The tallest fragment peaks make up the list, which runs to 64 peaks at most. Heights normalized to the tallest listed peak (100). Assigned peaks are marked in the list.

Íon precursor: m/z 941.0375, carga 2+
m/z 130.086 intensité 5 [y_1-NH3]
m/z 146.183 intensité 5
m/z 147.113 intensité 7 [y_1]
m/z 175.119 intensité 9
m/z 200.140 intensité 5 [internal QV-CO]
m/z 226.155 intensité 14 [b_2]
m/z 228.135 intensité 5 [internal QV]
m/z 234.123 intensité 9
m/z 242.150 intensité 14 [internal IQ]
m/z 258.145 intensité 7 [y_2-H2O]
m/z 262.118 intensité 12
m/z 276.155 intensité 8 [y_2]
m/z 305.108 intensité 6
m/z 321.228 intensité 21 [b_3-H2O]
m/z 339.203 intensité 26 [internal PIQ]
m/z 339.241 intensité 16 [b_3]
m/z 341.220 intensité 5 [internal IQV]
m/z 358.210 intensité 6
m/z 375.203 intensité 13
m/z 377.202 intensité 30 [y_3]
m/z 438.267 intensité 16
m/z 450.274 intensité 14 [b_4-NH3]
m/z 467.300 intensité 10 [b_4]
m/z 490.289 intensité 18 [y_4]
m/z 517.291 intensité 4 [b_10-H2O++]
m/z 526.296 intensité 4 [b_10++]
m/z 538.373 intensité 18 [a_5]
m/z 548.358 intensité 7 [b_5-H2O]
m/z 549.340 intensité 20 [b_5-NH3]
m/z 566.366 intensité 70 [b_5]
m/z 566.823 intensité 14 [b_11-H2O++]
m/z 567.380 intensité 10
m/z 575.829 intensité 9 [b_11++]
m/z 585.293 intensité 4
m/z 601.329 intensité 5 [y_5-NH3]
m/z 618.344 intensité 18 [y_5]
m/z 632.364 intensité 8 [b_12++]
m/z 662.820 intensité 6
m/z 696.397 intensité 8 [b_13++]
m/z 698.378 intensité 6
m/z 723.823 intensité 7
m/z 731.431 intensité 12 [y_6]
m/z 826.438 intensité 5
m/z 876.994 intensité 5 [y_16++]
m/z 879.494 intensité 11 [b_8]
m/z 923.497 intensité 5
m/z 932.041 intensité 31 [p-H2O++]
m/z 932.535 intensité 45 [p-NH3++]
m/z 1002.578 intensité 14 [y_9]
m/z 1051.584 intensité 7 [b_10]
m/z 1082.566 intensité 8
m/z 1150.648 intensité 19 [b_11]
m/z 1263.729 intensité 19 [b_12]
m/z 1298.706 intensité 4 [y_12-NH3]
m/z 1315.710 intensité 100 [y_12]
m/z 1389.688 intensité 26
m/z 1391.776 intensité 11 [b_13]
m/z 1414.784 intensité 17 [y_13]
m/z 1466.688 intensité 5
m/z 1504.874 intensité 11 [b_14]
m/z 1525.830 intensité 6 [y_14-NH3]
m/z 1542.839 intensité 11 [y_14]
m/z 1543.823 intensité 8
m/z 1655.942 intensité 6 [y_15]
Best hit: KPIQVPTDATVIQITEK
Probability correct: 99%
Chemical formula: C84H145N21O27
Mass error: -0.8 ppm
Cleavages seen: 13 of 16
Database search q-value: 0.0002
Taxon: Psylliodes chrysocephalus
Residues the ladder does not order: P6-D8, A9-T10

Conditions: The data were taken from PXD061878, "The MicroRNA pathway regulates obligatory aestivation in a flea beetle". Material from Psylliodes chrysocephalus was analysed. The sample: material: whole body, adult females (pool of 4). Proteins were proteolysed with trypsin. The instrument was Q Exactive, and the fragmentation method was HCD.